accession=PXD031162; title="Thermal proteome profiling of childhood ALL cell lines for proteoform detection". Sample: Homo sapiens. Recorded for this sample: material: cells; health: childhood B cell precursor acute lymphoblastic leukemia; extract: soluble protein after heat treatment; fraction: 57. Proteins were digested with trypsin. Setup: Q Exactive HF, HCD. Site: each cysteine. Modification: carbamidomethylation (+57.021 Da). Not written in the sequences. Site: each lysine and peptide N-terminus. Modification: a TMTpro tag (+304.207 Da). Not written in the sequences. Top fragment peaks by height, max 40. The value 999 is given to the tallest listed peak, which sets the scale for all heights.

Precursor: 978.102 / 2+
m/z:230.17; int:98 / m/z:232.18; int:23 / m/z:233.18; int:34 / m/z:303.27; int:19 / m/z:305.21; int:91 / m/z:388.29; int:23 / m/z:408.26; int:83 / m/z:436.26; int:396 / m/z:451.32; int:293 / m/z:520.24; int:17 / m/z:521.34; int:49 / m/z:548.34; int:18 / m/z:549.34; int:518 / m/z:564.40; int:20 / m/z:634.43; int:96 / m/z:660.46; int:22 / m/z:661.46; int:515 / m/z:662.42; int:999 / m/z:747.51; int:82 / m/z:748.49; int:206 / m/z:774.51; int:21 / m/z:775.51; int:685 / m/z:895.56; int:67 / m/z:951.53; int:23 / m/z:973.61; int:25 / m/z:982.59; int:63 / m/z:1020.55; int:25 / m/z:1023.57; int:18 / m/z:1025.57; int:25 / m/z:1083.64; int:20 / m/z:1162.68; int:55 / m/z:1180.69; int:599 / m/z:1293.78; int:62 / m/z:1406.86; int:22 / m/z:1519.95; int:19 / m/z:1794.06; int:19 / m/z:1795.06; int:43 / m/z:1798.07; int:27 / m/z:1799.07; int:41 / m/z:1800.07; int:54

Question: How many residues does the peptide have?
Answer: The peptide is 12 residues long.

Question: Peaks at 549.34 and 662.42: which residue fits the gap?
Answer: The gap is 113.08, which matches leucine or isoleucine (L/I), residue mass 113.08.

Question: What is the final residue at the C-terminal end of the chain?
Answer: Lysine (K).

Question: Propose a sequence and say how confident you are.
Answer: MLLIPTSFSPLK
P(correct): 0.99

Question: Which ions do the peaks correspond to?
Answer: 451.32 (y1+), 564.40 (y2+), 661.46 (y3+), 748.49 (y4+), 895.56 (y5+), 982.59 (y6+), 1083.64 (y7+), 1180.69 (y8+), 1293.78 (y9+), 1406.86 (y10+), 1519.95 (y11+), 436.26 (b1+), 549.34 (b2+), 662.42 (b3+), 775.51 (b4+), 973.61 (b6+), 1162.68 (y8-H2O+), 408.26 (a1+), 521.34 (a2+), 634.43 (a3+), 747.51 (a4+), 520.24 (int(PTSFS)), 305.21 (whole tag)

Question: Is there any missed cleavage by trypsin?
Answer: The peptide contains none.

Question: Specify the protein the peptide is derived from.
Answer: Protein NipSnap homolog 3A (NIPSNAP3A, Q9UFN0), residues 236 to 247.

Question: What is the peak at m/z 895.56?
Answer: At m/z 895.56 the ion is y5+, which denotes the last 5 residues (FSPLK), charge 1+.

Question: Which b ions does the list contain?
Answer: b1, b2, b3, b4 and b6.